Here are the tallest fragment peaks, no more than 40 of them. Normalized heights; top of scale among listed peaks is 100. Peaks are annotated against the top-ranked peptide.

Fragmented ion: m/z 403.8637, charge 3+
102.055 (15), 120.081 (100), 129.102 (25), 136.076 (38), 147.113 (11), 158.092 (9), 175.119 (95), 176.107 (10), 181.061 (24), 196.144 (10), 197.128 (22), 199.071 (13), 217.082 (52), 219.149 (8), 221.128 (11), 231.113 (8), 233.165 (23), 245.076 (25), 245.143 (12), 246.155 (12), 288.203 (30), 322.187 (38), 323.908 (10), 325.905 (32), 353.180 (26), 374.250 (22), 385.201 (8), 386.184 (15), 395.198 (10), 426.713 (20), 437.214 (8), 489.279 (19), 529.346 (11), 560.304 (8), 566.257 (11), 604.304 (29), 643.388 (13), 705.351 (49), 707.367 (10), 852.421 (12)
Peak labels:
immonium E	102.06
immonium F	120.08
y1-NH3	158.09
y1	175.12
a2	217.08
b2	245.08
y4(2+)	245.14
y2	246.16
y6(2+)	353.18
y3	374.25
y7(2+)	426.71
y4	489.28
y5	604.30
y6	705.35
y7	852.42
Assignment: DELFTDDKAR
Confidence: confident, 99%
Chemical formula: C51H80N14O20; Precursor error: +1.6 ppm; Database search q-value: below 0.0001; Species: Homo sapiens; Neutral mass: 1208.569 Da; Residues the ladder does not order: D1-E2

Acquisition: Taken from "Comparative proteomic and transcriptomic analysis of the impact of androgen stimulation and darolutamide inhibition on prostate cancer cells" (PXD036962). Sample from Homo sapiens. The protease used was trypsin. How were the spectra acquired? On Q Exactive Plus, using HCD.